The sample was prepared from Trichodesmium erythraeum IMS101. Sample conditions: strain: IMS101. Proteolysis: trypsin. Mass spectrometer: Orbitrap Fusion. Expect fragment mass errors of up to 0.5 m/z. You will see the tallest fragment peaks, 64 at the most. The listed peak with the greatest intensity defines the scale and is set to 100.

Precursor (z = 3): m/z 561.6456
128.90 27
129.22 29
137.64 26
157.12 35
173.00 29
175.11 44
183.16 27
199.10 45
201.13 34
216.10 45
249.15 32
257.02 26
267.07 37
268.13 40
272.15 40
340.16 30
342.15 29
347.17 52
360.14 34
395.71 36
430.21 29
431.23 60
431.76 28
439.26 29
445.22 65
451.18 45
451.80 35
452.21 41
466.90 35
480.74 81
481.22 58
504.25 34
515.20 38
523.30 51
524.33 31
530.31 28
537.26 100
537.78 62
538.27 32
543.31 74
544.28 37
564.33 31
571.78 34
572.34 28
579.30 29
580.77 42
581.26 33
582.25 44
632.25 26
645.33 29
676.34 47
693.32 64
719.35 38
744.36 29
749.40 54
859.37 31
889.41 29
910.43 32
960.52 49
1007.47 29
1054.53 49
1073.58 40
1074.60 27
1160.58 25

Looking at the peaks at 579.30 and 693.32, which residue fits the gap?
Gap of 114.02 observed, consistent with residue mass 114.04 for asparagine (N).

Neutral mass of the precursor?
1681.915 Da, the result of (m/z minus 1.00728) times 3.

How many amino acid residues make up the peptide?
Peptide length = 15 residues.

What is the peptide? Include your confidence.
1. KITVHNPVALSQQFT, 99%

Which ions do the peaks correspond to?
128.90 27 ?
129.22 29 ?
137.64 26 ?
157.12 35 ?
173.00 29 ?
175.11 44 ?
183.16 27 ?
199.10 45 ?
201.13 34 ?
216.10 45 ?
249.15 32 ?
257.02 26 ?
267.07 37 y2
268.13 40 ?
272.15 40 ?
340.16 30 ?
342.15 29 ?
347.17 52 b6 2+
360.14 34 ?
395.71 36 b7 2+
430.21 29 b12 3+
431.23 60 ?
431.76 28 ?
439.26 29 ?
445.22 65 b8 2+
451.18 45 ?
451.80 35 ?
452.21 41 ?
466.90 35 ?
480.74 81 b9 2+
481.22 58 ?
504.25 34 ?
515.20 38 ?
523.30 51 y4
524.33 31 ?
530.31 28 ?
537.26 100 b10 2+
537.78 62 ?
538.27 32 ?
543.31 74 ?
544.28 37 ?
564.33 31 ?
571.78 34 ?
572.34 28 ?
579.30 29 b5
580.77 42 b11 2+
581.26 33 ?
582.25 44 ?
632.25 26 ?
645.33 29 b12 2+
676.34 47 ?
693.32 64 b6
719.35 38 ?
744.36 29 ?
749.40 54 ?
859.37 31 ?
889.41 29 b8
910.43 32 ?
960.52 49 b9
1007.47 29 ?
1054.53 49 ?
1073.58 40 b10
1074.60 27 b10 M+1
1160.58 25 b11

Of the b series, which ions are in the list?
b5, b6, b7, b8, b9, b10, b11 and b12.

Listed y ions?
y2 and y4.

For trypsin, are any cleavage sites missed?
The missed-cleavage count is 1, with no cut after K1.

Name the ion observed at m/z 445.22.
The peak at m/z 445.22 comes from b8 2+, that is, the first 8 residues (KITVHNPV), charge 2+.